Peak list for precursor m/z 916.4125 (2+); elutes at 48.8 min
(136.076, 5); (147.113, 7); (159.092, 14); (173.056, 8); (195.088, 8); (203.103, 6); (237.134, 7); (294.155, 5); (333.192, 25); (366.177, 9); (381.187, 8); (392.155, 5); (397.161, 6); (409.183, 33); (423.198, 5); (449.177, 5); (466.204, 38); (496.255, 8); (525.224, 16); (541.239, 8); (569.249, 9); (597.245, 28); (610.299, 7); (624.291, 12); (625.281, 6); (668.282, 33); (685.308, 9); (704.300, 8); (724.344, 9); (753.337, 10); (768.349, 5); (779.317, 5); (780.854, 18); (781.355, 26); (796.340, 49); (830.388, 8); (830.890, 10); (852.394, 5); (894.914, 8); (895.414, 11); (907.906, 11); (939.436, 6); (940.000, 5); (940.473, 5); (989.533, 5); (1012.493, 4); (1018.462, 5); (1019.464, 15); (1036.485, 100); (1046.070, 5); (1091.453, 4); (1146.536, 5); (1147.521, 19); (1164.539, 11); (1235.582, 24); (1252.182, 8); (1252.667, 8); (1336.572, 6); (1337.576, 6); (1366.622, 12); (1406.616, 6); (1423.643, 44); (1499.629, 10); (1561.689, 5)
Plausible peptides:
1. [Carbamyl]-EVHGMAQPSQNNYWK (confidence 99%)
Modifications: carbamylation on the N-terminus; Mass error: -0.2 ppm; Bonds covered: 14 of 14; Source protein: Stromal cell-derived factor 2 (SDF2, Q99470); Neutral mass: 1830.810 Da; Residues whose order the peaks leave open: none
Matched peaks: 1036.49 = y(8)+, 796.34 = b(7)+, 1423.64 = y(12)+, 466.20 = b(4)+, 409.18 = b(3)+, 668.28 = b(6)+, 597.25 = b(5)+, 781.36 = y(13)++ iso1, 333.19 = y(2)+, 1235.58 = y(10)+, 1147.52 = y(9)-NH3+, 780.85 = y(13)++, 1019.46 = y(8)-NH3+, 159.09 = imm(W), 1366.62 = y(11)+, 1164.54 = y(9)+, 907.91 = prec-NH3++, 830.89 = y(14)++ iso1, 1499.63 = b(13)+, 724.34 = y(5)+, 569.25 = a(5)+, 830.39 = y(14)++, 496.26 = y(3)+, 381.19 = a(3)+, 704.30 = PSQNNY internal, 195.09 = HG internal, 173.06 = b(1)+, 541.24 = PSQNN internal, 147.11 = y(1)+, 237.13 = VH internal, 610.30 = y(4)+, 1337.58 = b(12)+ iso1, 1336.57 = b(12)+, 1406.62 = y(12)-NH3+, 939.44 = y(7)+, 136.08 = imm(Y), 294.16 = VHG internal, 779.32 = b(7)-NH3+, 392.16 = NNY internal, 1146.54 = y(9)-H2O+, 768.35 = a(7)+, 852.39 = y(6)+, 1091.45 = b(10)-NH3+

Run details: This sample is of Homo sapiens origin. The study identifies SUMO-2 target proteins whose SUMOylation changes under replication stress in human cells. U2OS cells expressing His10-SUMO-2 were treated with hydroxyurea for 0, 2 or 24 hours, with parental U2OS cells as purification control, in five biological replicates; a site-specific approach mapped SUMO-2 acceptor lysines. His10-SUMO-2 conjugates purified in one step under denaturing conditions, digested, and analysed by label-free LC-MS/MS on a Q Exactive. Experimental condition: strain: U2OS; treatment: untreated; time: 0 h; extract: His10-SUMO-2 conjugate purification (denaturing). Protease: trypsin. Fragmentation by HCD.